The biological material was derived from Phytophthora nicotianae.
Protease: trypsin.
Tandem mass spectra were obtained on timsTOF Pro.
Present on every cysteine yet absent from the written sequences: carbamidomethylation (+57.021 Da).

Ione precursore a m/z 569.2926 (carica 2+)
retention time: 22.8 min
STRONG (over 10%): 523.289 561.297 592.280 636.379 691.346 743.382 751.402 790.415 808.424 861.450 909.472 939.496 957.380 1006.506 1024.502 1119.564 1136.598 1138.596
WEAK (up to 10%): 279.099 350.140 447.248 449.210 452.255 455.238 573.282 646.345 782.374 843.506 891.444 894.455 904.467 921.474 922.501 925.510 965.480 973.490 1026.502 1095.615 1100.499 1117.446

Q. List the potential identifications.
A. LDTGDLAAAYK, probability 99%

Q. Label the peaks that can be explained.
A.
m/z 909.472: y9
m/z 808.424: y8
m/z 1024.502: y10
m/z 790.415: y8-H2O
m/z 523.289: y5
m/z 751.402: y7
m/z 636.379: y6
m/z 452.255: y4
m/z 455.238: y9^2+

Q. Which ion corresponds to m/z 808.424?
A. The signal at m/z 808.424 corresponds to y8, namely the last 8 residues (GDLAAAYK), charge 1+.

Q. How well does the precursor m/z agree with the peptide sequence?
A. Theory gives m/z 569.2930; the error is then -0.6 ppm.